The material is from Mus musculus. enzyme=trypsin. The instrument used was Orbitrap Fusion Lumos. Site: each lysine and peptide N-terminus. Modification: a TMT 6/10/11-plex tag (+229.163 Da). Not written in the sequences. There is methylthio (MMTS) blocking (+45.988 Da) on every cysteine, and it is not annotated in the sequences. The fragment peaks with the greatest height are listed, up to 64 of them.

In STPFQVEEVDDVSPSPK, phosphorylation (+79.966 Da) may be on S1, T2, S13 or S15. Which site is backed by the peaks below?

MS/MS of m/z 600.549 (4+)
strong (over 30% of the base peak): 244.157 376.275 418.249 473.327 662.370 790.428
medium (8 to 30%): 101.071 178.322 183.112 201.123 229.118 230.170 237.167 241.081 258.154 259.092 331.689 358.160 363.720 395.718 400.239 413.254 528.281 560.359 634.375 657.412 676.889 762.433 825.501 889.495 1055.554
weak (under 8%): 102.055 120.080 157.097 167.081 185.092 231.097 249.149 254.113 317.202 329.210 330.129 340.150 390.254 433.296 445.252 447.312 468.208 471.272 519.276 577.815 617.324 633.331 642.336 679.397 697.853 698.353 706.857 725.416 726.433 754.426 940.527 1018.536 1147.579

The modification is placed on S13, which gives STPFQVEEVDDVS[+79.9663]PSPK. ion(s): y4++ at 329.210, y3+ at 560.359 and y4+ at 657.412 | fits: S13 | does not fit: S15. Supporting ion data: b2+ at 418.249, b4+ at 662.370 and b5+ at 790.428. Fit: S13, not T2. There is a fit between b2+ at 418.249, b4+ at 662.370 and b5+ at 790.428 and S13, and none between b2+ at 418.249, b4+ at 662.370 and b5+ at 790.428 and S1.

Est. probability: 99%
Labelled peaks:
- 101.071: immonium Q
- 102.055: immonium E
- 120.080: immonium F
- 157.097: int PS-CO
- 167.081: int PS-H2O
- 185.092: int PS
- 201.123: int VE-CO
- 229.118: int VE
- 230.170: cleaved tag
- 231.097: int EE-CO
- 237.167: y2++
- 241.081: int EE-H2O
- 259.092: int EE
- 317.202: b1+
- 329.210: y4++
- 330.129: int VDD
- 340.150: int VEE-H2O
- 358.160: int VEE
- 363.720: y5-H3PO4++
- 376.275: y1+
- 390.254: a2+
- 400.239: b2-H2O+
- 413.254: y6-H3PO4++
- 418.249: b2+
- 473.327: y2+
- 528.281: y8-H3PO4++
- 560.359: y3+
- 577.815: y9-H3PO4++
- 634.375: a4+
- 642.336: y10-H3PO4++
- 657.412: y4+
- 662.370: b4+
- 706.857: y11-H3PO4++
- 726.433: y5-H3PO4+
- 762.433: a5+
- 790.428: b5+
- 825.501: y6-H3PO4+
- 889.495: b6+
- 940.527: y7-H3PO4+
- 1018.536: b7+
- 1055.554: y8-H3PO4+
- 1147.579: b8+